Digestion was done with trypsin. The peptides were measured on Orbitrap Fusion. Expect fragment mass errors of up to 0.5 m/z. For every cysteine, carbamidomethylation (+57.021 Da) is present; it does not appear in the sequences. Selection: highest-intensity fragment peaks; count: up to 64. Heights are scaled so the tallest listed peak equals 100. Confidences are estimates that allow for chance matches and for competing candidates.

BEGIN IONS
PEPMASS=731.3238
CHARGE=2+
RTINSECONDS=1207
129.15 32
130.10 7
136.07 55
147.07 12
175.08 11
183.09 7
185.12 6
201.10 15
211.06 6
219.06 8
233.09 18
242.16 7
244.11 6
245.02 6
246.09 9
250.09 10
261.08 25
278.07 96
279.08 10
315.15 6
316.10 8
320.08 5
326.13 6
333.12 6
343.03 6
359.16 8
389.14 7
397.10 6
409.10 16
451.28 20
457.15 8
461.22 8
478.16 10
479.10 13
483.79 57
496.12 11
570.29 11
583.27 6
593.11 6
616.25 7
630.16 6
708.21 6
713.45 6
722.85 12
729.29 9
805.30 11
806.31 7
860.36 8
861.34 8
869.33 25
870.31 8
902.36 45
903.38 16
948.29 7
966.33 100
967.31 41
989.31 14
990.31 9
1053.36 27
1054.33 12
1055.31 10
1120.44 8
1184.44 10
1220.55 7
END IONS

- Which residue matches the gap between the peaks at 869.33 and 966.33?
  The match is proline (P): gap 97.00, residue mass 97.05.

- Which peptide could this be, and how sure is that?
  YNMSPPSDLM[+15.9949]YK
Posterior probability: 0.99

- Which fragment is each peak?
  y1-H2O at 129.15 | y1 at 147.07 | a2 at 250.09 | b2-NH3 at 261.08 | b2 at 278.07 | b3 at 409.10 | y3 at 457.15 | b4-H2O at 478.16 | b4-NH3 at 479.10 | y8++ at 483.79 | b4 at 496.12 | y4 at 570.29 | b5 at 593.11 | y7 at 869.33 | y7 isotope at 870.31 | y8 at 966.33 | y8 isotope at 967.31 | y9 at 1053.36 | y9 isotope at 1054.33 | y10 at 1184.44

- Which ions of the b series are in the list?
  b2, b3, b4 and b5.

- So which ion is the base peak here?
  Peak m/z 966.33 -> y8: the last 8 residues (PPSDLMYK), charge 1+.

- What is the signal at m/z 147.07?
  That peak, m/z 147.07, is y1: the last residue (K), charge 1+.